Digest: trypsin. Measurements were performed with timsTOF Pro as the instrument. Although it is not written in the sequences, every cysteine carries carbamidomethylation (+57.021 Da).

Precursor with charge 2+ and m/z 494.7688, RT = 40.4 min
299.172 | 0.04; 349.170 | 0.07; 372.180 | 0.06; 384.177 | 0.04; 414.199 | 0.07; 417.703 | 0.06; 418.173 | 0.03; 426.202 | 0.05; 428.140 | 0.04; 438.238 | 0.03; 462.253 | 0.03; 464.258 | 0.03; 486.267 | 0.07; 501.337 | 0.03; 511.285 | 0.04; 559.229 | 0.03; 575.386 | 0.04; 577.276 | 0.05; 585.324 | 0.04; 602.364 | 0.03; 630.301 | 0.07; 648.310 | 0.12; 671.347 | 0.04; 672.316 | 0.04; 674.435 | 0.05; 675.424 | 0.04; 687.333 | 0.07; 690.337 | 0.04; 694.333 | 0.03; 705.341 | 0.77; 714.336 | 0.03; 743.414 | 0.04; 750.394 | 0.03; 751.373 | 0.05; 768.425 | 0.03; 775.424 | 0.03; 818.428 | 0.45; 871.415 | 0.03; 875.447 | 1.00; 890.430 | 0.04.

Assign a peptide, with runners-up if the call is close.
IGLGADLSDK (prob. 99%)

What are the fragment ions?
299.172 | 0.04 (internal GLGA); 349.170 | 0.07 (y3); 372.180 | 0.06 (?); 384.177 | 0.04 (?); 414.199 | 0.07 (?); 417.703 | 0.06 (?); 418.173 | 0.03 (?); 426.202 | 0.05 (?); 428.140 | 0.04 (?); 438.238 | 0.03 (?); 462.253 | 0.03 (y4); 464.258 | 0.03 (?); 486.267 | 0.07 (?); 501.337 | 0.03 (?); 511.285 | 0.04 (?); 559.229 | 0.03 (?); 575.386 | 0.04 (?); 577.276 | 0.05 (y5); 585.324 | 0.04 (?); 602.364 | 0.03 (?); 630.301 | 0.07 (y6-H2O); 648.310 | 0.12 (y6); 671.347 | 0.04 (?); 672.316 | 0.04 (?); 674.435 | 0.05 (?); 675.424 | 0.04 (?); 687.333 | 0.07 (y7-H2O); 690.337 | 0.04 (?); 694.333 | 0.03 (?); 705.341 | 0.77 (y7); 714.336 | 0.03 (?); 743.414 | 0.04 (?); 750.394 | 0.03 (?); 751.373 | 0.05 (?); 768.425 | 0.03 (?); 775.424 | 0.03 (?); 818.428 | 0.45 (y8); 871.415 | 0.03 (?); 875.447 | 1.00 (y9); 890.430 | 0.04 (?).

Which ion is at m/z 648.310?
At m/z 648.310 the ion is y6, which denotes the last 6 residues (ADLSDK), charge 1+.